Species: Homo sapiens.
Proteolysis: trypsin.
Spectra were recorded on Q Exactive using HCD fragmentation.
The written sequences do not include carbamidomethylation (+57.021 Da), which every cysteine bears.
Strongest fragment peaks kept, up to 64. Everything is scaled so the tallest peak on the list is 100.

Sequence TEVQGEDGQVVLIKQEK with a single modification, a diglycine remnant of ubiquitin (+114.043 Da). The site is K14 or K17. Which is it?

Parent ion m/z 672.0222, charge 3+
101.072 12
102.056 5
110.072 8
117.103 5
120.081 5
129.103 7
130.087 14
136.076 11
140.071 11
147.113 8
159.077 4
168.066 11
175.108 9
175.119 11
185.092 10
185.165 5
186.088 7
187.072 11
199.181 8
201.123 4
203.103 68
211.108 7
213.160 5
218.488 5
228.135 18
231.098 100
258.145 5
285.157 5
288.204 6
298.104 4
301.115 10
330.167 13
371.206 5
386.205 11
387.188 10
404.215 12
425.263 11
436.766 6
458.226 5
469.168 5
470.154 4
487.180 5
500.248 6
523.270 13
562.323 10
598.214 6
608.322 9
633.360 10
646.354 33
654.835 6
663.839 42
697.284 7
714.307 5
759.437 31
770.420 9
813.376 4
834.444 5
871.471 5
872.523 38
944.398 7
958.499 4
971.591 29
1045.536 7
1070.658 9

The modification lies on K14, hence TEVQGEDGQVVLIK(+114.04)QEK. The signal assigned to y1+ at 147.113 and y3+ at 404.215 is compatible with K14 and not with K17.

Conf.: 0.99
Interpreted peaks: b2+ = 231.098, a2+ = 203.103, y6+ = 872.523, y4+ = 646.354, y5+ = 759.437, y7+ = 971.591, int. VQ = 228.135, y1-NH3+ = 130.087, b3+ = 330.167, y3+ = 404.215, imm. Q = 101.072, int. GE = 187.072, y3-H2O+ = 386.205, int. DGQ = 301.115, y3-NH3+ = 387.188, y8+ = 1070.658, y1+ = 147.113, int. QG = 186.088, b9+ = 944.398, y1-H2O+ = 129.103, y6++ = 436.766, int. K(+114.04)QE = 500.248, int. K(+114.04)Q = 371.206, imm. E = 102.056, y2-H2O+ = 258.145, int. VQG = 285.157, b4+ = 458.226, int. VL-CO = 185.165, int. VL = 213.160, int. GE-CO = 159.077